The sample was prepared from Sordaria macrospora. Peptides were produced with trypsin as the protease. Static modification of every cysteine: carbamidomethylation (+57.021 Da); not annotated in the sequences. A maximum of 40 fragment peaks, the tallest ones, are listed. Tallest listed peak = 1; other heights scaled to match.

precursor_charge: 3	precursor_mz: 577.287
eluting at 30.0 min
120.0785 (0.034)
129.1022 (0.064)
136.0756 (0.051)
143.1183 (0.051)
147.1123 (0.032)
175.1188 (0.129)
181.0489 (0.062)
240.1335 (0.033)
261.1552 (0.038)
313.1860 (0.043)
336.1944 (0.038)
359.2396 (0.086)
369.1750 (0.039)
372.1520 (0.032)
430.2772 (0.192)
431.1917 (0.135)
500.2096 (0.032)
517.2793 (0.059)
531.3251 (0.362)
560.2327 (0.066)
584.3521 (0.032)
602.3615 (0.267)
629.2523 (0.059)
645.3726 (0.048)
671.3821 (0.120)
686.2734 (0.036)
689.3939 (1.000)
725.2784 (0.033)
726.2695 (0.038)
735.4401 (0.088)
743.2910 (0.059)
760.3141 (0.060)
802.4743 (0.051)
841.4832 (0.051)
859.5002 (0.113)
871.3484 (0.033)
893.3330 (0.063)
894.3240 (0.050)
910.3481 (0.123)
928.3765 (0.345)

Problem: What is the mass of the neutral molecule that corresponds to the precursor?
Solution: The expression (m/z − 1.00728) × 3 evaluates to 1728.839 Da.

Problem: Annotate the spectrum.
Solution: y1 +R 175.1188, y3 +AI 359.2396, y4 +A 430.2772, y5 +T 531.3251, y6 +A 602.3615, y7 +S 689.3939, y8 +L 802.4743, y9 +G 859.5002, b5 500.2096, b6 +E 629.2523, b7 +G 686.2734, b8 +G 743.2910, b9 +Q 871.3484, b10 +G 928.3765, y6-H2O 584.3521, y7-H2O 671.3821, y7-H2O²⁺ 336.1944, y9-H2O 841.4832, b8-H2O 725.2784, b8-NH3 726.2695, int. EGGQ 372.1520

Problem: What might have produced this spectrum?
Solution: SPSNNEGGQGLSATAAIR
Chance of being right: 0.99

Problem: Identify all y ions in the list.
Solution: y1, y3, y4, y5, y6, y7, y8 and y9.

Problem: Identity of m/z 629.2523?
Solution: Peak m/z 629.2523 -> b6: the first 6 residues (SPSNNE), charge 1+.

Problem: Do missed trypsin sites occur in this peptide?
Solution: It has none.

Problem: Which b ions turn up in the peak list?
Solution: b5, b6, b7, b8, b9 and b10.